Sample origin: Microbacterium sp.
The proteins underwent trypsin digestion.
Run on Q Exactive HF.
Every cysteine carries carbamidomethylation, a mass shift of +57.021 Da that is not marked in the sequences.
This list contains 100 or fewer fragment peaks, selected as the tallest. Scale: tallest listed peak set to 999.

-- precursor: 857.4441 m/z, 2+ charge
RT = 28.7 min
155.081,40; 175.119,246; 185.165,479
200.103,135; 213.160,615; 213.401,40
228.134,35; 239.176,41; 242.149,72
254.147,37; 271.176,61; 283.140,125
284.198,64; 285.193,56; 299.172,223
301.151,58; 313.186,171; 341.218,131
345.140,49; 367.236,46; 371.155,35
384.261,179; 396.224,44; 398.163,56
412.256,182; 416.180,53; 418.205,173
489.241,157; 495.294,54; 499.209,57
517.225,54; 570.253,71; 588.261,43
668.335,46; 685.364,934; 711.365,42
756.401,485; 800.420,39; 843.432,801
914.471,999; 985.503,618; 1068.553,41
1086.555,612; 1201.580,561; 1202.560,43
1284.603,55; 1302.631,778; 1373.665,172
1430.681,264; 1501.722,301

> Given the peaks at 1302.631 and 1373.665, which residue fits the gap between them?
Peak-to-peak difference 71.034; matches alanine (A), residue mass 71.037.

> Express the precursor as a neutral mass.
1712.874 Da, the result of (m/z minus 1.00728) times 2.

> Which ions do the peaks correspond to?
175.119 y1 +R; 418.205 y4 +GGE; 489.241 y5 +A; 685.364 y7 +PV; 756.401 y8 +A; 843.432 y9 +S; 914.471 y10 +A; 985.503 y11 +A; 1086.555 y12 +T; 1201.580 y13 +D; 1302.631 y14 +T; 1373.665 y15 +A; 1430.681 y16 +G; 1501.722 y17 +A; 213.160 b2 +VL; 284.198 b3 +A; 341.218 b4 +G; 412.256 b5 +A; 800.420 b9; 668.335 y7-NH3; 1068.553 y12-H2O; 495.294 b6-H2O; 711.365 b8-H2O; 185.165 a2; 384.261 a5; 200.103 internal AGA; 228.134 internal VAG; 242.149 internal LAG; 301.151 internal AGAT; 313.186 internal LAGA; 345.140 internal GATD

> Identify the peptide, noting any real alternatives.
- VLAGATDTAASAPVAGGER | 0.99

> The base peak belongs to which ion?
m/z 914.471, ion y10, the last 10 residues (ASAPVAGGER), charge 1+.